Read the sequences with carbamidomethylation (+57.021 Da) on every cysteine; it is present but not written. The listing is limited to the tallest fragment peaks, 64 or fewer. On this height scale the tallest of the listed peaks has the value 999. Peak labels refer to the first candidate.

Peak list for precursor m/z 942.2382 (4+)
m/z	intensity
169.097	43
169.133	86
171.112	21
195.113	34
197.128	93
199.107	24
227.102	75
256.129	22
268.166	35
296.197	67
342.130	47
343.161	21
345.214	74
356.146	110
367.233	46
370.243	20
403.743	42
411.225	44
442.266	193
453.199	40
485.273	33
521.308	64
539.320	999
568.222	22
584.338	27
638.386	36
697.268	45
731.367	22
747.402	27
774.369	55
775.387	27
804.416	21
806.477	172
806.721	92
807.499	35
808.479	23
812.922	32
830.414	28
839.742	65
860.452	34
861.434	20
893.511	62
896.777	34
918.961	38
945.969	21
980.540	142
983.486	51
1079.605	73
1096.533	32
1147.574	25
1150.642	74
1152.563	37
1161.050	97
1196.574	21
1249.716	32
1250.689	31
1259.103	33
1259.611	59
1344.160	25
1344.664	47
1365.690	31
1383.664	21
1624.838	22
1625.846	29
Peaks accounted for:
ion	m/z
y3	345.214
y4	442.266
y5	539.320
y6	638.386
y8	806.477
y8(2+)	403.743
y9	893.511
y10	980.540
y11	1079.605
y12	1150.642
y13	1249.716
b3	370.243
b4	485.273
b5	584.338
b7	860.452
b11	1365.690
b12(2+)	747.402
b13	1624.838
b13(2+)	812.922
b15(2+)	918.961
b16(2+)	983.486
b18(2+)	1096.533
b19(2+)	1161.050
b19(3+)	774.369
b20(3+)	806.721
b21(2+)	1259.103
b21(3+)	839.742
b23(2+)	1344.160
y5-18	521.308
b13-17(2+)	804.416
int PA	169.097
int PV-28	169.133
int VA	171.112
int PP	195.113
int PV	197.128
int PT	199.107
int EP	227.102
int SPA	256.129
int PAV	268.166
int PVV	296.197
int PDE	342.130
int QDV	343.161
int EPE	356.146
int PVVA	367.233
int PEEP	453.199
int PDEPE	568.222
int PDEPEE	697.268
b21(2+) 13C	1259.611
b23(2+) 13C	1344.664
b13 13C	1625.846
Leading candidate: KLQDVFEMRFAKMPDEPEEPVVAVSSPAVPPPTK
Assignment confidence: 0.99
Other contenders: none in contention
Modifications: none; Theoretical neutral mass: 3764.9158 Da; Bonds covered: 22 of 33; From protein: Bromodomain-containing protein 4 (BRD4, O60885); Species: Homo sapiens; Measured neutral mass: 3764.924 Da; Order not shown by the fragments: K1-Q3, F6-E7, M8-A11, P14-D15, P17-E18, P27-A28, P32-K34

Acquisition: The material is from Homo sapiens. The sample: strain: HEK293T; material: Myc-BRD4 immunoprecipitate gel band; genotype: overexpression of Myc-BRD4. enzyme=trypsin. Setup: Orbitrap Fusion Lumos, HCD.